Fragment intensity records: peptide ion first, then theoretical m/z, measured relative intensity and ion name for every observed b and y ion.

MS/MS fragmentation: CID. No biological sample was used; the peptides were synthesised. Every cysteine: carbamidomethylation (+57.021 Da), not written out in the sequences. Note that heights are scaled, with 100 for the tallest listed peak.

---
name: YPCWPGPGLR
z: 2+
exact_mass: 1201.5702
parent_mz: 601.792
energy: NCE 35
mz: [261.123, 391.719, 421.154, 442.277, 471.734, 499.299, 520.261, 596.352, 704.286, 761.308, 782.431, 942.461, 1028.466, 1039.514]
intensity: [4.0, 2.0, 18.0, 5.0, 10.0, 9.0, 65.0, 100.0, 3.0, 2.0, 27.0, 24.0, 3.0, 2.0]
assignment: ["b2", "y7(2+)", "b3", "y4", "y8(2+)", "y5", "y9(2+)", "y6", "b5", "b6", "y7", "y8", "b9", "y9"]

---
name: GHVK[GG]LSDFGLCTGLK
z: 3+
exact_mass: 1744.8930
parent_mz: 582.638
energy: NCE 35
mz: [195.088, 260.197, 268.651, 289.652, 294.156, 317.218, 325.193, 346.194, 368.709, 374.705, 418.266, 426.222, 448.239, 499.756, 505.752, 528.267, 536.294, 549.268, 578.297, 605.810, 649.378, 664.824, 691.381, 715.348, 726.879, 736.410, 743.859, 748.402, 776.414, 800.401, 851.437, 895.471, 998.505, 1010.498, 1055.527, 1097.530, 1210.614]
intensity: [12.0, 2.0, 1.0, 2.0, 14.0, 6.0, 4.0, 6.0, 8.0, 4.0, 13.0, 18.0, 28.0, 50.0, 4.0, 22.0, 10.0, 6.0, 5.0, 3.0, 15.0, 8.0, 28.0, 4.0, 29.0, 12.0, 4.0, 100.0, 51.0, 18.0, 17.0, 30.0, 4.0, 7.0, 3.0, 5.0, 2.0]
assignment: ["b2", "y2", "b4(2+)", "y5(2+)", "b3", "y3", "b5(2+)", "y6(2+)", "b6(2+)", "y7(2+)", "y4", "b7(2+)", "y8(2+)", "b8(2+)", "y9(2+)", "b9(2+)", "b4", "y10(2+)", "y5", "y11(2+)", "b5", "b11(2+)", "y6", "b12(2+)", "y12(2+)", "b6", "b13(2+)", "y7", "y13(2+)", "b14(2+)", "b7", "y8", "b8", "y9", "b9", "y10", "y11"]

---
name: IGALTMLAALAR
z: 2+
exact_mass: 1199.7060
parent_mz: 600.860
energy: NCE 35
mz: [171.113, 175.119, 242.150, 246.156, 355.234, 359.240, 430.277, 456.282, 480.289, 501.314, 515.807, 544.318, 587.322, 614.398, 700.406, 745.439, 771.443, 842.480, 846.487, 955.565, 959.571, 1026.602, 1030.608, 1087.629]
intensity: [1.0, 2.0, 21.0, 18.0, 14.0, 27.0, 59.0, 17.0, 2.0, 74.0, 2.0, 2.0, 18.0, 72.0, 25.0, 71.0, 24.0, 17.0, 100.0, 15.0, 17.0, 7.0, 9.0, 8.0]
assignment: ["b2", "y1", "b3", "y2", "b4", "y3", "y4", "b5", "y9(2+)", "y5", "y10(2+)", "y11(2+)", "b6", "y6", "b7", "y7", "b8", "b9", "y8", "b10", "y9", "b11", "y10", "y11"]

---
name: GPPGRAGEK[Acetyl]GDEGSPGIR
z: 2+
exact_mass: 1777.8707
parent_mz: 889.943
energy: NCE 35
mz: [345.224, 442.277, 465.257, 529.309, 532.760, 586.331, 593.315, 597.281, 669.308, 715.373, 717.834, 722.358, 764.379, 802.887, 812.906, 830.400, 861.432, 949.485, 1057.527, 1064.512, 1193.555, 1243.591, 1250.576, 1314.628, 1337.608, 1491.682, 1527.751, 1604.766]
intensity: [1.0, 12.0, 4.0, 2.0, 2.0, 31.0, 1.0, 1.0, 1.0, 100.0, 5.0, 22.0, 3.0, 2.0, 15.0, 3.0, 5.0, 2.0, 24.0, 97.0, 25.0, 8.0, 2.0, 12.0, 7.0, 1.0, 2.0, 7.0]
assignment: ["y3", "y4", "b5", "y5", "b11(2+)", "y6", "b7", "b12(2+)", "b14(2+)", "y7", "b15(2+)", "b8", "y15(2+)", "b17(2+)", "y16(2+)", "y8", "y17(2+)", "b10", "y10", "b11", "b12", "y12", "b13", "y13", "b14", "b16", "y15", "b17"]

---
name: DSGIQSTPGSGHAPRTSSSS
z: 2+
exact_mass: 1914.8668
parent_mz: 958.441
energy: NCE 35
mz: [373.172, 501.230, 588.262, 614.289, 624.295, 664.813, 689.310, 708.329, 721.348, 724.847, 772.358, 775.371, 792.385, 818.887, 828.900, 857.411, 862.403, 900.927, 905.919, 929.444, 930.416, 986.465, 987.438, 1073.497, 1124.497, 1130.518, 1195.534, 1227.571, 1328.619, 1415.651, 1543.710]
intensity: [3.0, 3.0, 2.0, 8.0, 2.0, 2.0, 4.0, 4.0, 59.0, 2.0, 4.0, 3.0, 28.0, 3.0, 3.0, 6.0, 3.0, 26.0, 7.0, 6.0, 3.0, 12.0, 4.0, 5.0, 15.0, 6.0, 34.0, 100.0, 14.0, 19.0, 6.0]
assignment: ["b4", "b5", "b6", "y13(2+)", "y6", "y14(2+)", "b7", "y15(2+)", "y7", "b15(2+)", "y16(2+)", "b16(2+)", "y8", "b17(2+)", "y17(2+)", "y18(2+)", "b18(2+)", "y19(2+)", "b19(2+)", "y9", "b10", "y10", "b11", "y11", "b12", "y12", "b13", "y13", "y14", "y15", "y16"]

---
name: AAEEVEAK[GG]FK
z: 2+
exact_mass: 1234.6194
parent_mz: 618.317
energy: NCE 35
mz: [272.124, 294.181, 401.167, 418.237, 471.730, 482.759, 500.235, 536.319, 545.264, 547.280, 582.798, 607.356, 629.278, 700.315, 736.399, 835.467, 942.453, 964.510, 1089.521, 1093.552]
intensity: [9.0, 25.0, 21.0, 3.0, 13.0, 12.0, 26.0, 33.0, 2.0, 23.0, 16.0, 44.0, 9.0, 15.0, 100.0, 47.0, 25.0, 26.0, 20.0, 6.0]
assignment: ["b3", "y2", "b4", "y6(2+)", "b8(2+)", "y7(2+)", "b5", "y3", "b9(2+)", "y8(2+)", "y9(2+)", "y4", "b6", "b7", "y5", "y6", "b8", "y7", "b9", "y8"]

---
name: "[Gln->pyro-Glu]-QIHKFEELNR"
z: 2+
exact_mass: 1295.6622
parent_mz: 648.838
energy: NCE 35
mz: [289.162, 362.182, 402.246, 404.203, 448.219, 468.251, 490.277, 531.289, 536.780, 561.783, 593.322, 637.346, 660.331, 766.388, 807.400, 895.431, 935.495, 1008.515, 1122.558]
intensity: [3.0, 36.0, 13.0, 5.0, 2.0, 7.0, 44.0, 21.0, 38.0, 5.0, 2.0, 18.0, 30.0, 11.0, 100.0, 8.0, 35.0, 4.0, 6.0]
assignment: ["y2", "b3", "y3", "y6(2+)", "b7(2+)", "y7(2+)", "b4", "y4", "y8(2+)", "b9(2+)", "y9(2+)", "b5", "y5", "b6", "y6", "b7", "y7", "b8", "b9"]

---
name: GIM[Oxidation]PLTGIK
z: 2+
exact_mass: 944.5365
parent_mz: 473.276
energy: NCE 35
mz: [147.113, 171.113, 317.218, 318.148, 388.223, 415.201, 418.266, 444.765, 528.285, 531.350, 628.403, 629.333, 775.438, 799.438]
intensity: [2.0, 6.0, 4.0, 24.0, 100.0, 2.0, 2.0, 4.0, 2.0, 1.0, 59.0, 19.0, 29.0, 4.0]
assignment: ["y1", "b2", "y3", "b3", "y7(2+)", "b4", "y4", "y8(2+)", "b5", "y5", "y6", "b6", "y7", "b8"]